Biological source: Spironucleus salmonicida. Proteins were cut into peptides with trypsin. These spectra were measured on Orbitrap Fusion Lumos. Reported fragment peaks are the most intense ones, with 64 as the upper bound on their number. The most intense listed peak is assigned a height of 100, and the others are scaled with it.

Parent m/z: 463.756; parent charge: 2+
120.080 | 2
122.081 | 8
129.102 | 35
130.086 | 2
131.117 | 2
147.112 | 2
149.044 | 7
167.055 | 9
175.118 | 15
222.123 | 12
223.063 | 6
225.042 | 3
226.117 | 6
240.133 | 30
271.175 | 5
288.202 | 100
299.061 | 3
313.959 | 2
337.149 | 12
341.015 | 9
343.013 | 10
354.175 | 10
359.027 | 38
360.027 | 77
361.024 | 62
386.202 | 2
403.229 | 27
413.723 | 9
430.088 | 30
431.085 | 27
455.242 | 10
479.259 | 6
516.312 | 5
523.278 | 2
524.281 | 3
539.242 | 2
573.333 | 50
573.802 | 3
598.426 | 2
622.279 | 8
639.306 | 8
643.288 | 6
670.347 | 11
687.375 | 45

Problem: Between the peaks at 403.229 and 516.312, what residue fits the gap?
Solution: A residue mass of 113.084, that of leucine or isoleucine (L/I), matches the observed gap of 113.083.

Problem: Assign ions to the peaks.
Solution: 175.118: y1+ +R, 288.202: y2+ +L, 403.229: y3+ +D, 516.312: y4+ +I, 573.333: y5+ +G, 687.375: y6+ +N, 240.133: b2+ +(pyro)-QK, 354.175: b3+ +N, 524.281: b5+ +GI, 639.306: b6+ +D, 271.175: y2-NH3+, 386.202: y3-NH3+, 670.347: y6-NH3+, 222.123: b2-H2O+, 337.149: b3-NH3+, 622.279: b6-NH3+, 455.242: precursor-NH3++

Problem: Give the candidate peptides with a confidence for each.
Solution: (pyro)-QKNGIDLR
Posterior probability: 99%
Alternatives: none in contention

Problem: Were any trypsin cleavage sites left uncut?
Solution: 1 skipped, after K2.

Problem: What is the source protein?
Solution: Heat shock protein 70 (SS50377_23526, A0A9P8RYE9), residues 256 to 263; it is shared, with other genes numbering 3.

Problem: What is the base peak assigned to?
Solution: The ion observed at m/z 288.202 is y2+. It represents the last 2 residues (LR), charge 1+.